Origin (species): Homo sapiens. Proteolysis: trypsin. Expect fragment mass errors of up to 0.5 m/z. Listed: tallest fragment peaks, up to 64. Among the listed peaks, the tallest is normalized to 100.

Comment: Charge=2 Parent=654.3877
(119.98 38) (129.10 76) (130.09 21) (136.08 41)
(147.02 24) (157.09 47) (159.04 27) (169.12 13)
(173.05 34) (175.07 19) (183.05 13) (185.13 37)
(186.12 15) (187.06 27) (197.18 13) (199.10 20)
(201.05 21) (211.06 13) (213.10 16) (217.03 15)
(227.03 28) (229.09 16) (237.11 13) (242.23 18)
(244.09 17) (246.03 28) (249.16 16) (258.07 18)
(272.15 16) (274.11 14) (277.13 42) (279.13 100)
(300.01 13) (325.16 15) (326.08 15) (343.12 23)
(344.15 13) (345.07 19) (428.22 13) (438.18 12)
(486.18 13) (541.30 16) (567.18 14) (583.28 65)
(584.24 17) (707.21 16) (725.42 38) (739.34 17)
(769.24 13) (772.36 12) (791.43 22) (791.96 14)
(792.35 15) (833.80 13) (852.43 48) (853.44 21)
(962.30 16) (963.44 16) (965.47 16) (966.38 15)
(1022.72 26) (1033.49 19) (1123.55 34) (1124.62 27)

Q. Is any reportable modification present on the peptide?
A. None.

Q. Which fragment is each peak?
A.
mz,ion
147.02,y1
486.18,y4
583.28,y5
739.34,y6
852.43,y7
965.47,y8
1123.55,y10
185.13,b2
343.12,b4
725.42,b7
129.10,y1-H2O
325.16,b4-H2O
438.18,b5-H2O
157.09,a2
428.22,a5
541.30,a6
258.07,a3 or y2-H2O
584.24,y5 isotope
853.44,y7 isotope
1124.62,y10 isotope

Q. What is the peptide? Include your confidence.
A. AITGILRPPLEQ
Estimated confidence: high, 99%
Next best: none

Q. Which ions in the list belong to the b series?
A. b2, b4 and b7.

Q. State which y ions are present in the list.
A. y1, y4, y5, y6, y7, y8 and y10.